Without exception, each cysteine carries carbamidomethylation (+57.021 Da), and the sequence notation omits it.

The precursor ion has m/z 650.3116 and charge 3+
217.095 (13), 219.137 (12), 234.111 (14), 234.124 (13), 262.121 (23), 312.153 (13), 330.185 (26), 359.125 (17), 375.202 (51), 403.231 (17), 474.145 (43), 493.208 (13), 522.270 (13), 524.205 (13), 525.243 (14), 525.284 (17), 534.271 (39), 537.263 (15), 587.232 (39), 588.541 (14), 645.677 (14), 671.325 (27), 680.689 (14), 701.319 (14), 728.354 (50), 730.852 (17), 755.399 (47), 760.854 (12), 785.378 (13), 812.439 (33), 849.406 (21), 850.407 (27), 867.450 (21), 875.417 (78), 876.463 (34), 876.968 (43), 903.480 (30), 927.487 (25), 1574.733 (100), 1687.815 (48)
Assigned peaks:
m/z 403.231: y(5)
m/z 534.271: y(6) +M
m/z 671.325: y(7) +H
m/z 728.354: y(8) +G
m/z 875.417: y(9) +F
m/z 730.852: y(14) 2+
m/z 1574.733: y(16) +GG
m/z 1687.815: y(17) +I
m/z 262.121: b(2) +NF
m/z 375.202: b(3) +I
m/z 234.124: a(2)
Best hit: NFIGGEDDLLFGHMGAAGK (good, 90%)
Modified residues: none
Calculated mass: 1947.9149 Da
Mass error: -1.0 ppm
Cleavages seen: 8 of 18
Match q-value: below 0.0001
Observed mass: 1947.913 Da

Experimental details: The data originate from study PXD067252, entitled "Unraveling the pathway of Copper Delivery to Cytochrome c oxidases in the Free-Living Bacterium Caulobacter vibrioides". Origin (species): Caulobacter vibrioides NA1000. Experimental condition: strain: NA1000; material: whole cells. Enzymatic digestion was performed using trypsin. Which instrument? timsTOF Pro.